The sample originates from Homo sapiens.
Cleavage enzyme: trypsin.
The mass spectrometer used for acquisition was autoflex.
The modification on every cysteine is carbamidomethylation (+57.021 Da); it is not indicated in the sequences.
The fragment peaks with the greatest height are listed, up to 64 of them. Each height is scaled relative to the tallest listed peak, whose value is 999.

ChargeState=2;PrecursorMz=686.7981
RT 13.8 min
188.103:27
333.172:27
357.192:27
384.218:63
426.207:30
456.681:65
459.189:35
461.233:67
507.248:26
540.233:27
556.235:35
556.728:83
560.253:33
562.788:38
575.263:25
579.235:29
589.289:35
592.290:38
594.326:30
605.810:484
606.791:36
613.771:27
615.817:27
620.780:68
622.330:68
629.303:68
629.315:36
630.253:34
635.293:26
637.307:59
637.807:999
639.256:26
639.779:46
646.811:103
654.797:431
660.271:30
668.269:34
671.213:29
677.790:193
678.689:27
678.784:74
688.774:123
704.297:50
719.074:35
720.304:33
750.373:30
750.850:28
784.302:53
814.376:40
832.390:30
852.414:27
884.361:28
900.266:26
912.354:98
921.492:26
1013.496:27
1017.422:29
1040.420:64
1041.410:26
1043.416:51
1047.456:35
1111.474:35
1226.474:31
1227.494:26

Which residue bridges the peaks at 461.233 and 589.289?
The gap comes to 128.056. The residue that fits is glutamine (Q), residue mass 128.059.

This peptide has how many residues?
Number of residues: 11.

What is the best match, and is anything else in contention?
RAES[+79.9663]M[+15.9949]LQQADK (99%)

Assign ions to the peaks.
333.172 is y3; 357.192 is b3; 426.207 is b4-H3PO4; 456.681 is b7 2+; 461.233 is y4; 507.248 is b9-H3PO4 2+; 556.235 is b9 2+; 589.289 is y5; 637.807 is parent-H3PO4 2+; 654.797 is parent-CH4SO 2+; 671.213 is b5; 677.790 is parent-H2O 2+; 720.304 is b6-CH4SO; 784.302 is b6; 814.376 is b7-H3PO4; 832.390 is y7-NH3; 884.361 is a7; 912.354 is b7; 1013.496 is b9-H3PO4; 1040.420 is b8; 1047.456 is y9-H3PO4; 1111.474 is b9; 1226.474 is b10

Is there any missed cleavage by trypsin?
Number missed: 1, directly after R1.

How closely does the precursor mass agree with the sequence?
-2.7 ppm, based on a calculated m/z of 686.8000.

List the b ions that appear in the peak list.
b3, b5, b6, b7, b8, b9 and b10.